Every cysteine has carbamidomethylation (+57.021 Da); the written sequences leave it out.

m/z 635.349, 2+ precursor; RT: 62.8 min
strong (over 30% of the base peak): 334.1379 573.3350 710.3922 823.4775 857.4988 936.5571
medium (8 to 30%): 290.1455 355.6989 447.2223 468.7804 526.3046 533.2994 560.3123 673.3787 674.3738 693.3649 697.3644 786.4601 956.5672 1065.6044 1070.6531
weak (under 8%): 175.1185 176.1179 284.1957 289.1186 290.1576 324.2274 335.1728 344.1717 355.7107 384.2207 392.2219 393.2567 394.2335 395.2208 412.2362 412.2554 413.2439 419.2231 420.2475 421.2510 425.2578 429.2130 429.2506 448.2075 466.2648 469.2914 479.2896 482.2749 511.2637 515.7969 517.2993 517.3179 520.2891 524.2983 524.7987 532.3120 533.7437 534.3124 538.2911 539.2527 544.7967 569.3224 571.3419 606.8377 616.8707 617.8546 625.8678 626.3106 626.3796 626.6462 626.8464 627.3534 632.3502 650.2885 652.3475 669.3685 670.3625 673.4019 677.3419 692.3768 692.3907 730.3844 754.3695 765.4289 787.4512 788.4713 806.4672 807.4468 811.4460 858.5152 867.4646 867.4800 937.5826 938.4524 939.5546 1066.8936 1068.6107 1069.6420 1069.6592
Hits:
1. GFEIIHGLLDR - 99%
Monoisotopic mass: 1268.6877 Da; Share of listed intensity explained: 58%; Bonds covered: 9 of 10; Protein match: Phenylalanine--tRNA ligase beta subunit (FARSB, Q9NSD9); Protein positions: 507-517; Taxon: Homo sapiens; Order taken from the database: G7-L8
Fragment annotation: 175.1185 (y1) | 284.1957 (int. GLL) | 290.1455 (y2) | 334.1379 (b3) | 355.6989 (y6 2+) | 412.2362 (y7 2+) | 421.2510 (int. IIHG) | 429.2130 (b4-H2O) | 447.2223 (b4) | 468.7804 (y8 2+) | 524.2983 (y9-H2O 2+) | 524.7987 (y9-NH3 2+) | 532.3120 (a5) | 533.2994 (y9 2+) | 560.3123 (b5) | 573.3350 (y5) | 606.8377 (y10 2+) | 669.3685 (a6) | 692.3907 (y6-H2O) | 693.3649 (y6-NH3) | 697.3644 (b6) | 710.3922 (y6) | 823.4775 (y7) | 867.4646 (b8) | 936.5571 (y8) | 1065.6044 (y9)

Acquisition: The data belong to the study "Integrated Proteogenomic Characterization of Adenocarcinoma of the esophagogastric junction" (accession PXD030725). Sample: Homo sapiens. The sample: material: esophagogastric junction tissue. The protease used was trypsin. Instrument | autoflex.